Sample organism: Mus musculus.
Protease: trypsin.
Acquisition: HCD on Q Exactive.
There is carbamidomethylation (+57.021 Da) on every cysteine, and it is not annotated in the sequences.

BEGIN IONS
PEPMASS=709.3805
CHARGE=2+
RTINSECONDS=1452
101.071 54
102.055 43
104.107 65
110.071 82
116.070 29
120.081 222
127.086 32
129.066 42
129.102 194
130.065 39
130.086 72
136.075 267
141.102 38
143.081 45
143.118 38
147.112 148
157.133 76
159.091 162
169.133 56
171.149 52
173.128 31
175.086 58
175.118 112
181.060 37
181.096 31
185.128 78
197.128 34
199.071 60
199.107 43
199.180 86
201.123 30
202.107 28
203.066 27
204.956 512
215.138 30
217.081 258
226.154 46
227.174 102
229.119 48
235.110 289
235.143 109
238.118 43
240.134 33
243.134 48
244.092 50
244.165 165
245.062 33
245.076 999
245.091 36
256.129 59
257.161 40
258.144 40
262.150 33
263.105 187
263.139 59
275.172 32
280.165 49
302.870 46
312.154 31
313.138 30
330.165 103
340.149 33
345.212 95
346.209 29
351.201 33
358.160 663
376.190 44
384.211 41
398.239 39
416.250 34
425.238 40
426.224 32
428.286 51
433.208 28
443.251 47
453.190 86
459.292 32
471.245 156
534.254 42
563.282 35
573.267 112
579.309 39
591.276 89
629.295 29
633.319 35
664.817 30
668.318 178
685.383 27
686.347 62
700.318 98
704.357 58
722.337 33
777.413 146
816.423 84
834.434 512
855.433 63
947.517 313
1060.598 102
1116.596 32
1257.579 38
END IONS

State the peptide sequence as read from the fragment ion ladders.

The 2+ precursor ion, m/z 709.3805, has neutral mass 1416.746 Da.

y ladder from the C-terminus, baseline water + proton = 19.018:
y1 147.112: +128.094 = K
y2 244.165: +97.053 = P
y3 345.212: +101.047 = T
y4 416.250: +71.038 = A
y5 579.309: +163.059 = Y
y7 777.413: +198.104 = a gap that may be P + T (this step gives no order)
y8 834.434: +57.021 = G
y9 947.517: +113.083 = L/I
y10 1060.598: +113.081 = L/I
Remaining mass between the last y ion and MH+: 357.16 = a gap, left open

Start at 1.007 (a proton) and follow the b series from the N-terminus:
b2 245.076: +244.069 = a gap that may be D + E, or M(+15.99) + P (this step gives no order)
b3 358.160: +113.084 = L/I
b4 471.245: +113.085 = L/I

From these steps alone: [244.069 Da]LLLG[198.104 Da]YATPK. I and L are not distinguished.

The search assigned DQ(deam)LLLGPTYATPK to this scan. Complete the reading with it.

The gap of 244.069 is DQ(deam), calculated 244.070.
The gap of 198.104 is PT, calculated 198.100.
Peptide mass: 1416.750 Da (calculated).

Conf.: 99%
Annotated peaks:
129.102  y1-H2O+
130.086  y1-NH3+
136.075  Imm-Y
147.112  y1+
181.096  internal-PT-H2O
199.107  internal-PT
199.180  internal-LL-CO
215.138  internal-Q(deam)L-CO
217.081  a2+
226.154  y2-H2O+
227.174  internal-LL
238.118  internal-GPT-H2O
243.134  internal-Q(deam)L
244.165  y2+
245.076  b2+
256.129  internal-GPT
330.165  a3+
340.149  b3-H2O+
345.212  y3+
358.160  b3+
398.239  y4-H2O+
416.250  y4+
433.208  internal-PTYA
443.251  a4+
471.245  b4+
534.254  internal-PTYAT
579.309  y5+
777.413  y7+
816.423  y8-H2O+
834.434  y8+
947.517  y9+
1060.598  y10+